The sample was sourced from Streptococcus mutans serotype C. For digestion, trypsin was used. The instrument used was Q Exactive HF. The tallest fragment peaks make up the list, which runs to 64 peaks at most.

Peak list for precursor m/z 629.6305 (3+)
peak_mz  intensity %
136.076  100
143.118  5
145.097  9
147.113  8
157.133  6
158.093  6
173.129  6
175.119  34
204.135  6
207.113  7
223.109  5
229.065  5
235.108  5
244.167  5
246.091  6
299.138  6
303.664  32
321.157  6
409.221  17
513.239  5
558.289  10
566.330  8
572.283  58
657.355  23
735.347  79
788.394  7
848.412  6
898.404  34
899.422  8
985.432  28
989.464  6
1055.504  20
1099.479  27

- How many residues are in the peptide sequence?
  Length: 15 residues.

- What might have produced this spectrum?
  - TAKEQVMNSYYYAYR: 0.99

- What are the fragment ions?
  y1 175.119, y3 409.221, y4 572.283, y5 735.347, y6 898.404, y7 985.432, y8 1099.479, b5 558.289, b6 657.355, b7 788.394, b9 989.464, y1-NH3 158.093, y2-NH3 321.157, a2 145.097, int(YA-CO) 207.113, int(YA) 235.108, int(MN) 246.091, immonium Y 136.076

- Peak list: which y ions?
  y1, y3, y4, y5, y6, y7 and y8.

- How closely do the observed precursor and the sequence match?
  Expected m/z 629.6296; deviation +1.5 ppm.

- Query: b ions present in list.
  b5, b6, b7 and b9.

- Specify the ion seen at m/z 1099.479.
  m/z 1099.479 corresponds to y8, i.e. the last 8 residues (NSYYYAYR), charge 1+.